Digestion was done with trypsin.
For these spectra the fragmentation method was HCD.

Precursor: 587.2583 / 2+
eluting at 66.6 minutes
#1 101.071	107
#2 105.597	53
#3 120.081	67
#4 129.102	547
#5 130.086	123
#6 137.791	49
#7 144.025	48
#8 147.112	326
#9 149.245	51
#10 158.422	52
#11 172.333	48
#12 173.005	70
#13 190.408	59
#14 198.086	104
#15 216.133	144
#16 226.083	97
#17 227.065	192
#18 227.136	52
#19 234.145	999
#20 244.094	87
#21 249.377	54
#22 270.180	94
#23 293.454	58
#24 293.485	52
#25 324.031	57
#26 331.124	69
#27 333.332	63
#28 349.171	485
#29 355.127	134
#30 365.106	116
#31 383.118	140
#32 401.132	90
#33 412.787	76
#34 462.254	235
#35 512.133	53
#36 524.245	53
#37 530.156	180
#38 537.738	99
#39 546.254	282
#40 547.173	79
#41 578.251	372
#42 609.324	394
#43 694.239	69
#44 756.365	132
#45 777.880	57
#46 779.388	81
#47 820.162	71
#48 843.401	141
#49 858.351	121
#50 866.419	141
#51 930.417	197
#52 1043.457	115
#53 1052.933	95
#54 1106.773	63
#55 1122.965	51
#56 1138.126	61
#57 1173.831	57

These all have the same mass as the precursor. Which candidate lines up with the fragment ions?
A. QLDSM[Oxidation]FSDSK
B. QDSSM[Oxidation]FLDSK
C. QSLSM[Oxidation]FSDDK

Answer: B
b and y ions matched to peaks: 3 for A, 10 for B and 1 for C.

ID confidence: 99%
Fragment ions:
- 101.071: a1
- 120.081: imm(F)
- 129.102: y1-H2O
- 130.086: y1-NH3
- 147.112: y1
- 216.133: y2-H2O
- 226.083: b2-H2O
- 227.065: b2-NH3
- 234.145: y2
- 244.094: b2
- 331.124: b3
- 349.171: y3
- 401.132: b4-NH3
- 462.254: y4
- 578.251: precursor-H2O 2+
- 609.324: y5
- 756.365: y6
- 779.388: y7-CH4SO
- 843.401: y7
- 866.419: y8-CH4SO
- 930.417: y8